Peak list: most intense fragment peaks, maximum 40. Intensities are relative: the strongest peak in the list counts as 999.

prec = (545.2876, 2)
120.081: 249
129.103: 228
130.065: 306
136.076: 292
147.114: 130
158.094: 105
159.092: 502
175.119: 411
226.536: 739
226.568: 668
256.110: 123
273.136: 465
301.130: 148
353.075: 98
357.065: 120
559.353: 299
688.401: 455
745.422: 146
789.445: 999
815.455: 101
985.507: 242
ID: NWTEGLTLR (confidence 99%)
Chemical formula: C48H76N14O15
Calculated monoisotopic mass: 1088.5615 Da
Share of listed intensity explained: 50%
Bond coverage: 4 of 8
Neutral mass: 1088.561 Da
Fragment annotation:
120.081: 249 unknown
129.103: 228 unknown
130.065: 306 unknown
136.076: 292 unknown
147.114: 130 unknown
158.094: 105 y1-NH3
159.092: 502 immonium W
175.119: 411 y1
226.536: 739 unknown
226.568: 668 unknown
256.110: 123 unknown
273.136: 465 a2
301.130: 148 b2
353.075: 98 unknown
357.065: 120 unknown
559.353: 299 y5
688.401: 455 y6
745.422: 146 unknown
789.445: 999 y7
815.455: 101 unknown
985.507: 242 unknown

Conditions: The sample material stems from Fomitopsis pinicola. The protease here was trypsin. MS used: Orbitrap Exploris 480.